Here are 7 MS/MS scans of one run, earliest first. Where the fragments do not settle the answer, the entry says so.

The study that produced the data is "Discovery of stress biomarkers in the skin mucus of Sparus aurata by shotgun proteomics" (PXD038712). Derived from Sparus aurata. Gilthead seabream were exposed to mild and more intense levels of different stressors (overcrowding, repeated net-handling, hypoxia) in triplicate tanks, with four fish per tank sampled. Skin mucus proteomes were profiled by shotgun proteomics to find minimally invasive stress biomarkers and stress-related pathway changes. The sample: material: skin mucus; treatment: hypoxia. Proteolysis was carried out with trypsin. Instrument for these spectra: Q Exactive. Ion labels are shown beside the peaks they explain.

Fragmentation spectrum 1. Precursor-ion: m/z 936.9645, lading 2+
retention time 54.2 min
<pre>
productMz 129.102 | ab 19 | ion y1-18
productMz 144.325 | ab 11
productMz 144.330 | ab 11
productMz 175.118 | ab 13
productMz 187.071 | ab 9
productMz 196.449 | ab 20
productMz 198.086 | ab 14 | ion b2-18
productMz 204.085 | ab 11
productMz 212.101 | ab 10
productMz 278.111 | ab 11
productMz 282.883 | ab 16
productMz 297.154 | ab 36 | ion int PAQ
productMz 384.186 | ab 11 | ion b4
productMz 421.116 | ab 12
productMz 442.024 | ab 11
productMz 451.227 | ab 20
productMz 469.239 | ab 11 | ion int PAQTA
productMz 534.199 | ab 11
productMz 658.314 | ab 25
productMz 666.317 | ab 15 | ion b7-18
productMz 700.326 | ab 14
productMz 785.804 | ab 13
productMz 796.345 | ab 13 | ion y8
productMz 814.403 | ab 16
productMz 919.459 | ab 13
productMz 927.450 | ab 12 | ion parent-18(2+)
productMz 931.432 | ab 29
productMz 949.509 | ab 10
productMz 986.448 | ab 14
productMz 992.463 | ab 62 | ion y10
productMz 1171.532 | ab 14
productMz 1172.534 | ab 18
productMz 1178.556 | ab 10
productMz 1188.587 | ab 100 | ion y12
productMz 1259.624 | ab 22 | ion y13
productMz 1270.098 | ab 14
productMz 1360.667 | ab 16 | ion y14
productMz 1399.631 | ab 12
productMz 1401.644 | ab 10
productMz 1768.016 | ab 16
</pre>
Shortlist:
* QSPAQTAPVPVMSASGSEK selected as M+1 - 90%
PTMs: none
Backbone bonds with an ion: 6 of 18
Protein: Msx2-interacting protein (SPEN, A0A671YPP0)

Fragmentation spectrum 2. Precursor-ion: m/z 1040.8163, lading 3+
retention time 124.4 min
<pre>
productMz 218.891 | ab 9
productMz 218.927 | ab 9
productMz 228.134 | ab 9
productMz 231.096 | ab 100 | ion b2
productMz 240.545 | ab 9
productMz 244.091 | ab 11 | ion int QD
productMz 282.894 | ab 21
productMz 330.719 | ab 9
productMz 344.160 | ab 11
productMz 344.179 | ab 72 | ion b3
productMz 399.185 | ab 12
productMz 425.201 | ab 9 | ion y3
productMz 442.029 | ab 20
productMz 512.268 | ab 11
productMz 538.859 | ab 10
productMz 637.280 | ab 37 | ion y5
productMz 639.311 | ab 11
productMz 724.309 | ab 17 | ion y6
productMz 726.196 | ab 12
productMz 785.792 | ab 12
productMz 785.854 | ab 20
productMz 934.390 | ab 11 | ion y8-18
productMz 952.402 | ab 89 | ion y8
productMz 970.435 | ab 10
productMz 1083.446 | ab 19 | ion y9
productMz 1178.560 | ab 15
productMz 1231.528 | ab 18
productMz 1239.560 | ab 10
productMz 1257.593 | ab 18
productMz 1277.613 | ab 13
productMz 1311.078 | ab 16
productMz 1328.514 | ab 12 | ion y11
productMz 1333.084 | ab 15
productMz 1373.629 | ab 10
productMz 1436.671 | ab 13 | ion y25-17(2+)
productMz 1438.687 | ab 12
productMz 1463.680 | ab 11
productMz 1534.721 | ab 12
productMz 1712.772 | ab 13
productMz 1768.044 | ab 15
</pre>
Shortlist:
* TELISVSEVHPSRLQDNMMPMSPDDYK selected as M+1 - 35%
* TELISVSEVHPSRLQ[+0.9840]DNMMPMSPDDYK - 35%
* TELISVSEVHPSRLQDN[+0.9840]MMPMSPDDYK - 20%
Protein: Signal transducer and activator of transcription (STAT1, A0A671XHP9)

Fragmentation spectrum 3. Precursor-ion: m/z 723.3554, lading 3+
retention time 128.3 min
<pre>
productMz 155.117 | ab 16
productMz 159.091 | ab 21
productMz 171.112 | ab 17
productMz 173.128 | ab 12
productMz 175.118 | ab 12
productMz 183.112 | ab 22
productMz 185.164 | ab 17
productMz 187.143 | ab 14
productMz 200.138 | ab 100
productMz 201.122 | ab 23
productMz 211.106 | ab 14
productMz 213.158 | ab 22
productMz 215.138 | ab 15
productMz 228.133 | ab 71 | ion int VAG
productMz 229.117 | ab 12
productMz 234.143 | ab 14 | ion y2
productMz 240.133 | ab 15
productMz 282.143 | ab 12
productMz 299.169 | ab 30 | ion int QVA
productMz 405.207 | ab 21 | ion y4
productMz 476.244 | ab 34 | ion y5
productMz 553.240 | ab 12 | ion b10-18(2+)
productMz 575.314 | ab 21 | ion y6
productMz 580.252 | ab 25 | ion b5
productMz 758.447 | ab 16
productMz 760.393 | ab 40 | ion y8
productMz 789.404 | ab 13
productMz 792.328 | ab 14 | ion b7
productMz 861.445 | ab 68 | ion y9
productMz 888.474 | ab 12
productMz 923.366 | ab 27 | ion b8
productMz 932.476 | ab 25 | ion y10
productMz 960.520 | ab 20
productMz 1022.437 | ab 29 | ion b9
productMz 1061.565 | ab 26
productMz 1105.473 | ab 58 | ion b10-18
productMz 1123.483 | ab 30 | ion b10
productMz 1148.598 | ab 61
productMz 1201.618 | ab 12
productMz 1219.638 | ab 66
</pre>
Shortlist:
* C[+39.9949]LSVHPDMVTIATGQVAGNSK - 70%
* something unlisted - 30%

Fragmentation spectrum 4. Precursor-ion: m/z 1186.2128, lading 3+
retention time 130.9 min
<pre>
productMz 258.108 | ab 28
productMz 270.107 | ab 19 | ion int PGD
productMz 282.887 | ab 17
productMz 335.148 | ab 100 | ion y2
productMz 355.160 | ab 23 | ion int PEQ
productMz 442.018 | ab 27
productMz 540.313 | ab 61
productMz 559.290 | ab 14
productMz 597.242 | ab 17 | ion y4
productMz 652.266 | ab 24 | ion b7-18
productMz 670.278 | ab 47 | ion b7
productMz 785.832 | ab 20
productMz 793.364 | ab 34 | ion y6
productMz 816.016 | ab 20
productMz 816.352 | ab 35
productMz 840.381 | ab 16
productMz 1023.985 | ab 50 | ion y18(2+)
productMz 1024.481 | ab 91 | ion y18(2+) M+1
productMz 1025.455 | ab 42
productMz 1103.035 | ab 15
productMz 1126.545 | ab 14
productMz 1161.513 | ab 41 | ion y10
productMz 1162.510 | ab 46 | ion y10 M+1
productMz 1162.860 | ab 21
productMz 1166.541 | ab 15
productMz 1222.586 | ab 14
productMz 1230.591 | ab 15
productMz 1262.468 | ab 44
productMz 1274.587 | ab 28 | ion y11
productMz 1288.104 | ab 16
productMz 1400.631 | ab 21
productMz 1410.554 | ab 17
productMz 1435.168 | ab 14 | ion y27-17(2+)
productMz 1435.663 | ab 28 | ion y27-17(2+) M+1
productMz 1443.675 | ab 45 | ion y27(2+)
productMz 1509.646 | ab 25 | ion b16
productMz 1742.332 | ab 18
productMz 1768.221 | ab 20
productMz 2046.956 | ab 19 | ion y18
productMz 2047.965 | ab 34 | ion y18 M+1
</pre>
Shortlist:
* APGDNSQPSQDQGAGVPEQFTGLLHGSSPVFDC[+57.0215]R selected as M+1 - 60%
* something unlisted - 40%

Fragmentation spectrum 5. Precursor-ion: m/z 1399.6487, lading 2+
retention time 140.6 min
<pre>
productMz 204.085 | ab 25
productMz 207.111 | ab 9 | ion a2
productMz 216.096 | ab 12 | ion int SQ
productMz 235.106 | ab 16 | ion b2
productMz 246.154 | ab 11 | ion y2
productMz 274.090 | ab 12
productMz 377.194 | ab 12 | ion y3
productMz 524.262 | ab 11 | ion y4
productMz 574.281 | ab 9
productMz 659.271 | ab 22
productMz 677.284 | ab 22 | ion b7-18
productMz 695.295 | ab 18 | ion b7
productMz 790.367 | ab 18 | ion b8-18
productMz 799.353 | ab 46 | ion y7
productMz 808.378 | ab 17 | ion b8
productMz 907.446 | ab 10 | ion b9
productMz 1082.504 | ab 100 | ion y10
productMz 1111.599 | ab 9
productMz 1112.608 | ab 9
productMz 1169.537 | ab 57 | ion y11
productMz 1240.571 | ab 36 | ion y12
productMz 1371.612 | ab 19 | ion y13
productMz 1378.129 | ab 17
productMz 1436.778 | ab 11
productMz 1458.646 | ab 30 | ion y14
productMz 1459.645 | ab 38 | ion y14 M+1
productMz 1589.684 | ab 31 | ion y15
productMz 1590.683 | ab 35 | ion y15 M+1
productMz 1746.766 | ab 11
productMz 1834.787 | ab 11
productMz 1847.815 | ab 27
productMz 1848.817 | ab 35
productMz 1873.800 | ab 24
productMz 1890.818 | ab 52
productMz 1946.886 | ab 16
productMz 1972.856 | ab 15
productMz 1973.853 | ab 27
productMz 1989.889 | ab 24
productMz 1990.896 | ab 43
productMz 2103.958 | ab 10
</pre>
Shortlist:
* SFSSQSAIVGSRMSMASPSVGSMFMAR selected as M+2 - 99%
PTMs: none
Backbone bonds with an ion: 14 of 26
Protein: Keratin 5 (LOC115584555, A0A671UA90)

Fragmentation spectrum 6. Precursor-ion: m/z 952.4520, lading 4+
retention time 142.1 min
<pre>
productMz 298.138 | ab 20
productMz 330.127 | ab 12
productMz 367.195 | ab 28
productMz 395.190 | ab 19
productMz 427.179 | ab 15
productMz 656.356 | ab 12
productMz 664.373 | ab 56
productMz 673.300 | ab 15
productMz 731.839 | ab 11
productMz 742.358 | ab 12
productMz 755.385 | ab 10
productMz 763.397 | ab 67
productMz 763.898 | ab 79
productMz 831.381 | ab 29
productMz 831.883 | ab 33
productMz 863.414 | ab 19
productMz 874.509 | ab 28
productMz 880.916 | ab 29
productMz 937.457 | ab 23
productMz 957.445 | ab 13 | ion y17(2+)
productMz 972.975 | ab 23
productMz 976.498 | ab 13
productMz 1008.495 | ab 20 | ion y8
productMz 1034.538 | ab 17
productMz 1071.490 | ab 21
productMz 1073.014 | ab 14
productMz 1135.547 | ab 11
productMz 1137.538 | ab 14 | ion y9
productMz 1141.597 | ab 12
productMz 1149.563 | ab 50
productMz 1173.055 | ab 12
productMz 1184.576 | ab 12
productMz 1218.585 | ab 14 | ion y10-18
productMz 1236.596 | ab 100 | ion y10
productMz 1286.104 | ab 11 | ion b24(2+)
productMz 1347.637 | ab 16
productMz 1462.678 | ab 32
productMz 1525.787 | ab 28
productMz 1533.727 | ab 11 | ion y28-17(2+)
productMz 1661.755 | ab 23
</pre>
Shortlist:
* M[+15.9949]FSDNLSEALEKLKLASTDSATDSVESC[+57.0215]LDC[+57.0215]LLK - 35%
* something unlisted - 65%

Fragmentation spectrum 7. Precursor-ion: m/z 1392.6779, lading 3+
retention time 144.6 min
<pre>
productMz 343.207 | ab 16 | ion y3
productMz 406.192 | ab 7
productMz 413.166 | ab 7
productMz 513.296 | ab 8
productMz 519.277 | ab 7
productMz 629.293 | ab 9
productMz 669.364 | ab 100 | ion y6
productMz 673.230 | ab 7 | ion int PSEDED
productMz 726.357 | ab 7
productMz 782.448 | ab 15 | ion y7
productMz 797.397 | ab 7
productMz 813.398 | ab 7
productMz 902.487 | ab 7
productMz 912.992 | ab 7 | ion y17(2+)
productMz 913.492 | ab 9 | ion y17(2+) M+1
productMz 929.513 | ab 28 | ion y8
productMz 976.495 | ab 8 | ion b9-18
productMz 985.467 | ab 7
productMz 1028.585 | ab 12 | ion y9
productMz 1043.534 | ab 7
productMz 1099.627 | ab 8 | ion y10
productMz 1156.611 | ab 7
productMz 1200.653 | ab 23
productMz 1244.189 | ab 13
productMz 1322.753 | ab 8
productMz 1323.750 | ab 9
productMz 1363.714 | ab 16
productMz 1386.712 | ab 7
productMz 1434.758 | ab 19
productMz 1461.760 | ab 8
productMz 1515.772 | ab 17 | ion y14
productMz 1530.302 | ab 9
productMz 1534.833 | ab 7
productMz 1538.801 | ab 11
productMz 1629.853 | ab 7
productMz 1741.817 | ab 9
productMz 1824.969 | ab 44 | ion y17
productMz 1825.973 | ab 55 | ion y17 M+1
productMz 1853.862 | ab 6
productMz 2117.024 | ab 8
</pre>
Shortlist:
* VIYTESLTSPSEDEDPLC[+57.0215]QSVPVIGC[+57.0215]QAAVFIPTQPAR selected as M+1 - 45%
* VIYTESLTSPSEDEDPLC[+57.0215]Q[+0.9840]SVPVIGC[+57.0215]QAAVFIPTQPAR - 15%
* something unlisted - 40%